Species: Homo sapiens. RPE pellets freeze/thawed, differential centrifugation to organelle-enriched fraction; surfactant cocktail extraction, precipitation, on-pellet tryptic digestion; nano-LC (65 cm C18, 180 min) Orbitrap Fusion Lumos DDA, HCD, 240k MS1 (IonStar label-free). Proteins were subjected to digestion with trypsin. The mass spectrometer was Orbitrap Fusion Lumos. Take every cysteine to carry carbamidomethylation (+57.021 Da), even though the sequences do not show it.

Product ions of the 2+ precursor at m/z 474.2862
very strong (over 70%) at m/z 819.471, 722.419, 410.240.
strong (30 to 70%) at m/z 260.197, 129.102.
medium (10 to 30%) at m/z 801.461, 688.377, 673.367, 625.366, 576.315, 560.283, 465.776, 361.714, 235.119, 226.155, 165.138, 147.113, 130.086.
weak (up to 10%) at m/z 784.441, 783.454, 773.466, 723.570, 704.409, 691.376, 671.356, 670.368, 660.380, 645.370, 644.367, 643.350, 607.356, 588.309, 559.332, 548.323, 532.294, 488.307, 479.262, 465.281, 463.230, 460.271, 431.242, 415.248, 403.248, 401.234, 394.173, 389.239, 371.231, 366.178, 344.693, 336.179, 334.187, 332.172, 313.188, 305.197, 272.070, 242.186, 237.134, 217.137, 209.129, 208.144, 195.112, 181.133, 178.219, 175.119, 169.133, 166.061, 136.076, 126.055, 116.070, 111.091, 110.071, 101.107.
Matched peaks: 147.113 -> y1; 260.197 -> y2; 389.239 -> y3; 488.307 -> y4; 625.366 -> y5; 313.188 -> y5^2+; 722.419 -> y6; 361.714 -> y6^2+; 819.471 -> y7; 410.240 -> y7^2+; 226.155 -> b2; 460.271 -> b4; 559.332 -> b5; 688.377 -> b6; 344.693 -> b6^2+; 801.461 -> b7; 401.234 -> b7^2+; 129.102 -> y1-H2O; 130.086 -> y1-NH3; 242.186 -> y2-H2O; 371.231 -> y3-H2O; 607.356 -> y5-H2O; 704.409 -> y6-H2O; 208.144 -> b2-H2O; 209.129 -> b2-NH3; 305.197 -> b3-H2O; 670.368 -> b6-H2O; 671.356 -> b6-NH3; 336.179 -> b6-NH3^2+; 783.454 -> b7-H2O; 784.441 -> b7-NH3; 101.107 -> a1; 660.380 -> a6; 773.466 -> a7; 465.281 -> precursor-H2O^2+; 465.776 -> precursor-NH3^2+; 195.112 -> internal PP; 235.119 -> internal PH; 237.134 -> internal HV; 332.172 -> internal PPH; 334.187 -> internal PHV; 366.178 -> internal HVE; 431.242 -> internal PPHV; 463.230 -> internal PHVE; 479.262 -> internal HVEL; 560.283 -> internal PPHVE; 576.315 -> internal PHVEL; 673.367 -> internal PPHVEL; 110.071 -> immonium H
Peptide candidates: {"KPPHVELK": 0.99}
Elemental formula: C44H74N12O11
Mass error: -2.3 ppm
Intensity explained: 92%
Backbone bonds with an ion: 7 of 7
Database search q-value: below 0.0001
From protein: Testis-expressed protein 2 (TEX2, Q8IWB9)
Taxon: Homo sapiens
Neutral mass: 946.558 Da
Residues whose order the peaks leave open: none